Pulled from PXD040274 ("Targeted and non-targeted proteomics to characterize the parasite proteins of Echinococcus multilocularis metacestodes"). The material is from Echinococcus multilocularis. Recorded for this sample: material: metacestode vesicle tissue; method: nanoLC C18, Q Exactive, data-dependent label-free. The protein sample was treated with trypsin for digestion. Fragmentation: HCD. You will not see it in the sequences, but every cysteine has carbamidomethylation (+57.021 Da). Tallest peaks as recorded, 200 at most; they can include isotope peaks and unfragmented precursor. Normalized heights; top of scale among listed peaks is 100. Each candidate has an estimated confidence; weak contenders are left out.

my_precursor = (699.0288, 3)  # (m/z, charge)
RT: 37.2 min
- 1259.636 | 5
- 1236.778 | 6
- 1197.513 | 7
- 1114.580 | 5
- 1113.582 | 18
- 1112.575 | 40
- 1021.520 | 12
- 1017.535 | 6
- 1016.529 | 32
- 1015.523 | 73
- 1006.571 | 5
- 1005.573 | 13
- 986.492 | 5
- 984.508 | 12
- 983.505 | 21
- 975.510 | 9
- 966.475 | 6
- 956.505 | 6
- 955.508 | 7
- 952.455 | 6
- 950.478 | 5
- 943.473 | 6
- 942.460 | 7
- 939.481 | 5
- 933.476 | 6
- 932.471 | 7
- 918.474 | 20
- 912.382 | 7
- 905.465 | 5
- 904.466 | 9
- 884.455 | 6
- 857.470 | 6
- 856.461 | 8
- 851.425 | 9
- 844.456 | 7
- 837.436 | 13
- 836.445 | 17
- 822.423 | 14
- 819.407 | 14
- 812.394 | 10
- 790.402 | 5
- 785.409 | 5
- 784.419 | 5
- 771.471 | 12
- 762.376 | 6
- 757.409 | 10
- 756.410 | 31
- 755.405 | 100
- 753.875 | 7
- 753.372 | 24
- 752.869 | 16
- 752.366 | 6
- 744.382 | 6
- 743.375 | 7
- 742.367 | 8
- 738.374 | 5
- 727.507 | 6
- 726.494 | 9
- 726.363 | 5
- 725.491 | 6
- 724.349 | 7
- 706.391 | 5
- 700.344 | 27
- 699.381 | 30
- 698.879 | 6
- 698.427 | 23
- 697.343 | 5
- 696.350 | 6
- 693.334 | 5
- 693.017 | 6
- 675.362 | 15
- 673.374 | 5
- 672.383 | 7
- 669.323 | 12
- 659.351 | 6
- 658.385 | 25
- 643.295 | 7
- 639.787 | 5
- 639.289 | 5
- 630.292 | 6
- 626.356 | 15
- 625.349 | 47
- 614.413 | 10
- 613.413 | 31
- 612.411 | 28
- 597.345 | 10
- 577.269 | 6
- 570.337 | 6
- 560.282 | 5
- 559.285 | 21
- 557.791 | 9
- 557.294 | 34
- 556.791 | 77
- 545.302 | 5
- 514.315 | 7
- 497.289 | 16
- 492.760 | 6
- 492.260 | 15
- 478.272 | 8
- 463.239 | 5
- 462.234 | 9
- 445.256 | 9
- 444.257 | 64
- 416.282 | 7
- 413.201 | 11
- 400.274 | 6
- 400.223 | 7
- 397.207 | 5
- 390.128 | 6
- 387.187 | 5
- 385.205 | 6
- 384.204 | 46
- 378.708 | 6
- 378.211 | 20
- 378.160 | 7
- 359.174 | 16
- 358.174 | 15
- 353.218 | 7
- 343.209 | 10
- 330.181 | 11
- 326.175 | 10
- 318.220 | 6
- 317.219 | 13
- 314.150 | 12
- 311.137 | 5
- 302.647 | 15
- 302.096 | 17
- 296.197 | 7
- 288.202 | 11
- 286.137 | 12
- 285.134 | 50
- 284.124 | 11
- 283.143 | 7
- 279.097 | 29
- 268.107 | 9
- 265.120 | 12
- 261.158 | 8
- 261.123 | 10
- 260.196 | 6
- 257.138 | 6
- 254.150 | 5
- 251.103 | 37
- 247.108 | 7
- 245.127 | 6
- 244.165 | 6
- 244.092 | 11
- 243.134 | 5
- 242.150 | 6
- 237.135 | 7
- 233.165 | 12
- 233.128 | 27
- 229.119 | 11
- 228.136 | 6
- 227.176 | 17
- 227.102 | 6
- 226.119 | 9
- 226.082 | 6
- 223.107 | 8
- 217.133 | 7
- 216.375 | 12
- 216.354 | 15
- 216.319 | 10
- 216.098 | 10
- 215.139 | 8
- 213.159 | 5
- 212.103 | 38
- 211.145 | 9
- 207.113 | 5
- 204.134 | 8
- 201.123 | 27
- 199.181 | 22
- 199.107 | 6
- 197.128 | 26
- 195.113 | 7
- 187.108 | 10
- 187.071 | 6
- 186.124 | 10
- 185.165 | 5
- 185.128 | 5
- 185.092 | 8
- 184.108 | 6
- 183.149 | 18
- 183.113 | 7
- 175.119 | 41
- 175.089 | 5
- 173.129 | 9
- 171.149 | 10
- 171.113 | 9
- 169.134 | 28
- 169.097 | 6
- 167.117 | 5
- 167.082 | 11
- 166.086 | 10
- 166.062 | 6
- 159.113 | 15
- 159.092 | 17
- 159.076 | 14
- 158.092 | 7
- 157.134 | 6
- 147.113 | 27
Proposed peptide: FHVLQPNFPPYPVDTPAR (99%)
Modified residues: none
Chemical formula: C100H143N25O25
Theoretical neutral mass: 2094.0687 Da
Matched intensity: 36%
Bonds covered: 13 of 17
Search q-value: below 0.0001
Protein: Ester hydrolase C11orf54 (EmuJ_000699900, A0A068Y3Y1)
Taxon: Echinococcus multilocularis
Observed mass: 2094.065 Da
Residues the ladder does not order: F1-H2, P6-N7, P12-V13, P16-A17
Annotated peaks: 158.092 y1-NH3; 175.119 y1; 257.138 a2; 285.134 b2; 286.137 b2 iso1; 343.209 y3; 359.174 int PNF; 378.211 y7++; 384.204 b3; 385.205 b3 iso1; 413.201 int PVDT; 444.257 y4; 492.260 b8++; 492.760 b8++ iso1; 497.289 b4; 556.791 y10++; 557.294 y10++ iso1; 557.791 y10++ iso2; 559.285 y5; 625.349 b5; 626.356 b5 iso1; 669.323 int PPYPVD; 738.374 y7-NH3; 755.405 y7; 756.410 y7 iso1; 757.409 y7 iso2; 836.445 b7; 918.474 y8; 983.505 b8; 984.508 b8 iso1; 1015.523 y9; 1016.529 y9 iso1; 1017.535 y9 iso2; 1112.575 y10; 1113.582 y10 iso1; 1114.580 y10 iso2; 1259.636 y11